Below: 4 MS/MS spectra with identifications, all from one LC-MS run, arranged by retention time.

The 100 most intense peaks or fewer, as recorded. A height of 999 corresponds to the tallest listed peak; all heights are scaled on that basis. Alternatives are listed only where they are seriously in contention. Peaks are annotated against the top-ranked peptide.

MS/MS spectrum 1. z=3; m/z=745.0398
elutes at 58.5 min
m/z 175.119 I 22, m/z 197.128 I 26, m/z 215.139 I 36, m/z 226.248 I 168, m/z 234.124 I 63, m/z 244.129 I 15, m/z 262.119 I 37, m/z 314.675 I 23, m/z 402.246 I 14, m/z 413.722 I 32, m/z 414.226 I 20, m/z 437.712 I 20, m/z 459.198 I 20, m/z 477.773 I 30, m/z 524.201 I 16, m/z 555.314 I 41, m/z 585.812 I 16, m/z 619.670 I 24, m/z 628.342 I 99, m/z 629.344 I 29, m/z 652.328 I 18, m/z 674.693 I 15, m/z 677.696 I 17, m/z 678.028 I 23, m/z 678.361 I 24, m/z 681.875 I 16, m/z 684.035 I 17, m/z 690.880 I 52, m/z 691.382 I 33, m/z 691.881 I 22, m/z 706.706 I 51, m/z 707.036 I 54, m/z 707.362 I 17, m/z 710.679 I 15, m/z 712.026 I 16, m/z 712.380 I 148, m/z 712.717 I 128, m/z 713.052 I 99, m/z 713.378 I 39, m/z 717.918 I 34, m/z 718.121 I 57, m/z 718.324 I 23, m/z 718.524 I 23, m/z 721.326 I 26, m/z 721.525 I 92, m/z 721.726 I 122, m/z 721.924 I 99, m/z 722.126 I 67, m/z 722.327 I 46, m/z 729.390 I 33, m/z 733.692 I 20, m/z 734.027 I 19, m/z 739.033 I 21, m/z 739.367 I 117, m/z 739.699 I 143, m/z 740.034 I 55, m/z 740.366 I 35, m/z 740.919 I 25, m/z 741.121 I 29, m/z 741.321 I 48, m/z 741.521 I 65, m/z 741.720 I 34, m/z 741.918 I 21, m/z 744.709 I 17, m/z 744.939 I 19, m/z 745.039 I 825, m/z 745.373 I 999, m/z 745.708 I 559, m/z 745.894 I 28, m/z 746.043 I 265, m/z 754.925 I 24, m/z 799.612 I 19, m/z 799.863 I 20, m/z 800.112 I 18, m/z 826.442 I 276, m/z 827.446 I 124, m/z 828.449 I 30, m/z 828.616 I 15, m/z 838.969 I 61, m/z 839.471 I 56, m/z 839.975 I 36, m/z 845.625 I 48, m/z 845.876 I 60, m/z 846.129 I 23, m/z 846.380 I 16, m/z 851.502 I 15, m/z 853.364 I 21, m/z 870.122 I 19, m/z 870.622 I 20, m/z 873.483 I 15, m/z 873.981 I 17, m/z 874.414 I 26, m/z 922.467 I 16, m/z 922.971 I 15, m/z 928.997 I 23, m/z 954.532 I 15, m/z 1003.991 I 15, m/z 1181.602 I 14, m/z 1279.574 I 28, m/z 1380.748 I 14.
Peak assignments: y(1)+ at 175.119, y(3)+ at 402.246, y(5)+ at 628.342, y(5)++ at 314.675, y(6)+ at 729.390, y(7)+ at 826.442, y(7)++ at 413.722, y(8)+ at 954.532, y(8)++ at 477.773, y(10)++ at 585.812, y(12)+ at 1380.748, y(12)++ at 690.880, y(13)++ at 754.925, y(15)++ at 838.969, y(16)++ at 922.467, b(2)+ at 262.119, b(7)+ at 853.364, b(11)+ at 1279.574, y(12)-H2O++ at 681.875, y(16)-H3PO4++ at 873.483, b(4)-H3PO4+ at 459.198, b(11)-H3PO4+ at 1181.602, a(2)+ at 234.124, p-H3PO4+++ at 712.380, p-H2O+++ at 739.033, p-NH3+++ at 739.367, p+++ at 745.039, int(LT-H2O) at 197.128, int(LT) at 215.139, int(DK) at 244.129, int(PLTDK) at 555.314, int(PTPELN) at 652.328, y(7)++ iso1 at 414.226, y(5)+ iso1 at 629.344, y(12)++ iso1 at 691.382, y(12)++ iso2 at 691.881, p-H3PO4+++ iso1 at 712.717, p-H3PO4+++ iso2 at 713.052, p-NH3+++ iso1 at 739.699, p-NH3+++ iso2 at 740.034, p-NH3+++ iso3 at 740.366, p+++ iso1 at 745.373, p+++ iso2 at 745.708, p+++ iso3 at 746.043, y(7)+ iso1 at 827.446, y(7)+ iso2 at 828.449, y(15)++ iso1 at 839.471, y(15)++ iso2 at 839.975, y(16)-H3PO4++ iso1 at 873.981, y(16)++ iso1 at 922.971
Sequence: NFQS[Phospho]PAKPLTDKPTPELNR
Match probability: 0.99

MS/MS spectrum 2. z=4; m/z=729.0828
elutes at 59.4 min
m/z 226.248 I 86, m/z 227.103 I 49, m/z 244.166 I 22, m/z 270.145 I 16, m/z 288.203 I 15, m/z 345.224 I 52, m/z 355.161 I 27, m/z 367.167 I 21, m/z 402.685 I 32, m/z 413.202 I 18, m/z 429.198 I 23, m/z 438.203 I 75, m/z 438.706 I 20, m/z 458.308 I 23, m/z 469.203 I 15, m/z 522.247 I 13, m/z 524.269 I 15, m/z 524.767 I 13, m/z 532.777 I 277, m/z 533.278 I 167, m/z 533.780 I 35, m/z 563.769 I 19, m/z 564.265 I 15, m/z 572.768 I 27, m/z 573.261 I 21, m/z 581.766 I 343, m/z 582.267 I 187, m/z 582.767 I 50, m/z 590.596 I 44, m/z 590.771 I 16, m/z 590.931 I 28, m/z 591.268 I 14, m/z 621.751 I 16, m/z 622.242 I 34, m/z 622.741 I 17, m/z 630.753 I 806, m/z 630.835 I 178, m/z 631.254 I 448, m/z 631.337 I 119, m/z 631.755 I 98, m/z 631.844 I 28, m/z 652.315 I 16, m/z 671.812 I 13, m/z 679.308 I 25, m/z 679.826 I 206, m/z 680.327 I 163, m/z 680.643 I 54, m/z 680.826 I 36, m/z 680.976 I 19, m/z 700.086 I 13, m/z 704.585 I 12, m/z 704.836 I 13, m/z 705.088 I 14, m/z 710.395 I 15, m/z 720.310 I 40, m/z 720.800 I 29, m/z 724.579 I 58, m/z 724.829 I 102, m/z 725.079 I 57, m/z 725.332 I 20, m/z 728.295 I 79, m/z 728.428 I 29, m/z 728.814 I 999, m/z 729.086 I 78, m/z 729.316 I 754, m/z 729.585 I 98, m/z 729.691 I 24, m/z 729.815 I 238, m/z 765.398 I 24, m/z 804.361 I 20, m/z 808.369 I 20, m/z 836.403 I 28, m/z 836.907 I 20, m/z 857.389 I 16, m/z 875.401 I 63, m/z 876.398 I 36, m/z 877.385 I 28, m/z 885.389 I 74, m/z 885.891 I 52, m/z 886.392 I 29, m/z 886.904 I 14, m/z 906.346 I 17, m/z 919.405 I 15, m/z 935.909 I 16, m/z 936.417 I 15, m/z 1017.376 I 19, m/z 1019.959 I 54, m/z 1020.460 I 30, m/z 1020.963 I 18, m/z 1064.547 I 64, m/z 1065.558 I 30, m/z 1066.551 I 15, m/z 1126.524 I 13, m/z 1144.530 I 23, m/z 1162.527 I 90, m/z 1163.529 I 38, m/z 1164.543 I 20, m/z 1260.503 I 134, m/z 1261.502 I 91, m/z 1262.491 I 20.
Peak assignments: y(2)+ at 244.166, y(7)+ at 877.385, y(16)++ at 885.389, y(16)+++ at 590.596, y(17)++ at 935.909, y(19)++ at 1019.959, b(6)++ at 367.167, b(7)+ at 804.361, b(7)++ at 402.685, b(8)+ at 875.401, b(8)++ at 438.203, b(10)++ at 522.247, b(11)+ at 1144.530, b(11)++ at 572.768, y(16)-H3PO4++ at 836.403, b(8)-H2O+ at 857.389, b(8)-H2O++ at 429.198, b(11)-H2O+ at 1126.524, b(11)-H2O++ at 563.769, p-H3PO4++++ at 704.585, p-H2O++++ at 724.579, p-NH3++++ at 724.829, p++++ at 729.086, int(PAT) at 270.145, b(8)++ iso1 at 438.706, b(11)-H2O++ iso1 at 564.265, y(16)+++ iso1 at 590.931, y(16)+++ iso2 at 591.268, p-H3PO4++++ iso1 at 704.836, p-H3PO4++++ iso2 at 705.088, p-NH3++++ iso1 at 725.079, p-NH3++++ iso2 at 725.332, y(16)-H3PO4++ iso1 at 836.907, b(8)+ iso1 at 876.398, y(16)++ iso1 at 885.891, y(16)++ iso2 at 886.392, y(17)++ iso1 at 936.417, y(19)++ iso1 at 1020.460, y(19)++ iso2 at 1020.963
Sequence: ETHEVHAAPATPGNSYSSSITDHLS[Phospho]PK
Match probability: 0.90

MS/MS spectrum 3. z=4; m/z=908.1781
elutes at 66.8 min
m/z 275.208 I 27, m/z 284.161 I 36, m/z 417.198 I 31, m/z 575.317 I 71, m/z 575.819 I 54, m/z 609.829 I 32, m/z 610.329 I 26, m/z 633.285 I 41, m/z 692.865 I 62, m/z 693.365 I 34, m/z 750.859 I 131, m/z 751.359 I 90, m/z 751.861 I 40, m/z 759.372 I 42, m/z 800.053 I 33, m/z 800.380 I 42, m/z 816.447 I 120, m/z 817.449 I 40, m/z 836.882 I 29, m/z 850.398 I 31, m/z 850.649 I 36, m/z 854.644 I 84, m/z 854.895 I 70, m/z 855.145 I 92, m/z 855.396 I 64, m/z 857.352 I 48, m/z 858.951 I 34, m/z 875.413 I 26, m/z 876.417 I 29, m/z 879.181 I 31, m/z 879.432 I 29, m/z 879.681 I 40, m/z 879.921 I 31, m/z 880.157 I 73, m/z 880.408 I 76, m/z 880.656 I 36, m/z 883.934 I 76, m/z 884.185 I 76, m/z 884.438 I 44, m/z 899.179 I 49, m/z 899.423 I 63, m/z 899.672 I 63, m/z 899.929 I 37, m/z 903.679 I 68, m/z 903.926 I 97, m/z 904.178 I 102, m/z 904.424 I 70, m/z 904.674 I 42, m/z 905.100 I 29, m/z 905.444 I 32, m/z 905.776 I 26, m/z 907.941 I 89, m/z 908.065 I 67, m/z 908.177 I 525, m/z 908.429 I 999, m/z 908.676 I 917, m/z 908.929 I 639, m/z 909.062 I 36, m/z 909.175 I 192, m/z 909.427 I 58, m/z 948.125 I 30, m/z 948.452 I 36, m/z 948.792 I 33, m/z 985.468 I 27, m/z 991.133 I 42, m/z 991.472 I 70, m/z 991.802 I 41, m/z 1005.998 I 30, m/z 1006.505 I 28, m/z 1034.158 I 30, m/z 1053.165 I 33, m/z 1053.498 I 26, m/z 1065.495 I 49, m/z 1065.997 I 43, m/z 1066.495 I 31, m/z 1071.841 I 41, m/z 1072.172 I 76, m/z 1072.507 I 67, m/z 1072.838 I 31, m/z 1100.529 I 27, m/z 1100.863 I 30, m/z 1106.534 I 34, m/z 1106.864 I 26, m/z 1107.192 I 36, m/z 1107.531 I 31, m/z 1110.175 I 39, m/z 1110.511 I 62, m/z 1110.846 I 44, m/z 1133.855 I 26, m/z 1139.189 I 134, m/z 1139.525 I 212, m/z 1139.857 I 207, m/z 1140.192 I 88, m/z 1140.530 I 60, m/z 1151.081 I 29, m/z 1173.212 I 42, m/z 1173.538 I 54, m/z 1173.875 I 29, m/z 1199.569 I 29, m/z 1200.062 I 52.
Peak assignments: y(2)+ at 275.208, y(7)+ at 816.447, y(10)++ at 575.317, y(13)++ at 750.859, y(15)++ at 836.882, y(18)++ at 1005.998, y(20)++ at 1106.534, y(22)++ at 1199.569, y(22)+++ at 800.053, y(25)+++ at 905.100, y(26)+++ at 948.125, y(27)+++ at 991.133, y(30)+++ at 1071.841, y(31)+++ at 1110.175, y(32)+++ at 1139.189, y(32)++++ at 854.644, b(4)+ at 417.198, b(21)++ at 1065.495, y(11)-H3PO4++ at 609.829, y(14)-H3PO4++ at 759.372, b(3)-H2O+ at 284.161, p-H2O++++ at 903.679, p-NH3++++ at 903.926, p++++ at 908.177, y(10)++ iso1 at 575.819, y(11)-H3PO4++ iso1 at 610.329, y(13)++ iso1 at 751.359, y(13)++ iso2 at 751.861, y(7)+ iso1 at 817.449, y(32)++++ iso1 at 854.895, y(32)++++ iso2 at 855.145, y(32)++++ iso3 at 855.396, p-NH3++++ iso1 at 904.178, p-NH3++++ iso2 at 904.424, p-NH3++++ iso3 at 904.674, p++++ iso1 at 908.429, p++++ iso2 at 908.676, p++++ iso3 at 908.929, y(26)+++ iso1 at 948.452, y(26)+++ iso2 at 948.792, y(27)+++ iso1 at 991.472, y(27)+++ iso2 at 991.802, y(18)++ iso1 at 1006.505, b(21)++ iso1 at 1065.997, b(21)++ iso2 at 1066.495, y(30)+++ iso1 at 1072.172, y(30)+++ iso2 at 1072.507, y(30)+++ iso3 at 1072.838, y(31)+++ iso1 at 1110.511, y(31)+++ iso2 at 1110.846, y(32)+++ iso1 at 1139.525, y(32)+++ iso2 at 1139.857, y(32)+++ iso3 at 1140.192, y(22)++ iso1 at 1200.062
Sequence: ITSDGGQEETTLGESNPLKGDPSS[Phospho]PHVPEESVKK
Match probability: 0.98

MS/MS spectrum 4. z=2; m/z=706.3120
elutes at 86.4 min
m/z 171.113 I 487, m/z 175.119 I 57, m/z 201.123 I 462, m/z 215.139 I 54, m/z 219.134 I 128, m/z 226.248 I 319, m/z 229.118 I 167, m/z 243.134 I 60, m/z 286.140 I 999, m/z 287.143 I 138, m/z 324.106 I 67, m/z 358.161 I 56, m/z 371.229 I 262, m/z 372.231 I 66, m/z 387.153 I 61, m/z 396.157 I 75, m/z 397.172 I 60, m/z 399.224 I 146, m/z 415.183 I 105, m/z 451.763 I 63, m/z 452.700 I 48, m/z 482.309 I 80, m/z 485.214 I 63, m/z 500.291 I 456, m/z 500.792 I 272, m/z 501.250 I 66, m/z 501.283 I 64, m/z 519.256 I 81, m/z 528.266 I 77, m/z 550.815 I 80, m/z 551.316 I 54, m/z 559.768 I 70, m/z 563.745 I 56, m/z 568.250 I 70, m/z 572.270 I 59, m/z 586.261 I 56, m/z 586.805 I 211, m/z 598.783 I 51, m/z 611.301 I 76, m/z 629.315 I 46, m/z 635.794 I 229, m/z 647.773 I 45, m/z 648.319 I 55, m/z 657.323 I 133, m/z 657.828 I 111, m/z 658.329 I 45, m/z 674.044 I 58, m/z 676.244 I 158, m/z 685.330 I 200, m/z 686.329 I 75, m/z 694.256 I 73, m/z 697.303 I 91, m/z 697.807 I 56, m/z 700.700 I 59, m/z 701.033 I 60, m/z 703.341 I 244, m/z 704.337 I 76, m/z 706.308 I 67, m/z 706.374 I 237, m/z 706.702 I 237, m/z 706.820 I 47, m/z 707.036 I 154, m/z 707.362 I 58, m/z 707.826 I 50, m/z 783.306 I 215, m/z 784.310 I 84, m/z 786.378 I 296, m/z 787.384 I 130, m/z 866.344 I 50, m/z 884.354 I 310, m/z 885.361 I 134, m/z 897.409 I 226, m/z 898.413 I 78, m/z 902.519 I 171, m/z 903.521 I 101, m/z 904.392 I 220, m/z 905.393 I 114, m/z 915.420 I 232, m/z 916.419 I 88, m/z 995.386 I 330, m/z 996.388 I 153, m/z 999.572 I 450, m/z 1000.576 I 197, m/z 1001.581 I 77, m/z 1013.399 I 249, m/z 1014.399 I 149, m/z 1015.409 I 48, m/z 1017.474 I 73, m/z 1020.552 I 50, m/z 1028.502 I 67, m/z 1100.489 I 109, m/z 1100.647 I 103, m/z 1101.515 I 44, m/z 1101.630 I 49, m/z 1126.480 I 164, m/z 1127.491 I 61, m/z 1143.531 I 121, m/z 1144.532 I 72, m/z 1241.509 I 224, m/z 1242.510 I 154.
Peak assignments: y(2)+ at 219.134, y(4)+ at 519.256, y(6)+ at 783.306, y(7)+ at 884.354, y(8)+ at 1013.399, y(9)+ at 1126.480, y(9)++ at 563.745, y(10)+ at 1241.509, b(2)+ at 171.113, b(3)+ at 286.140, b(4)+ at 399.224, b(5)+ at 528.266, b(6)+ at 629.315, b(11)++ at 647.773, y(2)-H2O+ at 201.123, y(4)-H2O+ at 501.250, y(6)-H3PO4+ at 685.330, y(7)-H3PO4+ at 786.378, y(7)-H2O+ at 866.344, y(8)-H3PO4+ at 915.420, y(8)-H2O+ at 995.386, y(9)-H3PO4+ at 1028.502, y(10)-H3PO4+ at 1143.531, y(10)-H3PO4++ at 572.270, b(6)-H2O+ at 611.301, b(11)-H3PO4++ at 598.783, a(4)+ at 371.229, p-H3PO4++ at 657.323, p-H2O++ at 697.303, p++ at 706.308, int(IE-CO) at 215.139, int(LD) at 229.118, int(IE) at 243.134, int(DIE) at 358.161, b(3)+ iso1 at 287.143, a(4)+ iso1 at 372.231, p-H3PO4++ iso1 at 657.828, p-H3PO4++ iso2 at 658.329, y(6)-H3PO4+ iso1 at 686.329, p-H2O++ iso1 at 697.807, y(6)+ iso1 at 784.310, y(7)-H3PO4+ iso1 at 787.384, y(7)+ iso1 at 885.361, y(8)-H3PO4+ iso1 at 916.419, y(8)-H2O+ iso1 at 996.388, y(8)+ iso1 at 1014.399, y(8)+ iso2 at 1015.409, y(9)+ iso1 at 1127.491, y(10)-H3PO4+ iso1 at 1144.532, y(10)+ iso1 at 1242.510
Sequence: GLDIETPS[Phospho]HYTV
Match probability: 0.85
Close rivals: GLDIETPSHYT[Phospho]V (prob. 0.10); GLDIET[Phospho]PSHYTV (prob. 0.05)

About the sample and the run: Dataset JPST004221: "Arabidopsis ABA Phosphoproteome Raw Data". Sample origin: Arabidopsis thaliana. The study tracks how the Arabidopsis phosphoproteome responds to abscisic acid over time in shoots and roots. Two-week-old wild-type Col-0 seedlings were treated with 50 µM ABA for 0, 15, 30 and 90 min, with three independent biological replicates per condition. Sample conditions: strain: Col-0; genotype: wild type; material: root; treatment: abscisic acid (ABA); dose: 50 µM; time: 0 min; extract: phosphopeptide enrichment (HAMMOC). Digested with trypsin. The instrument was Q Exactive, and the fragmentation method was HCD.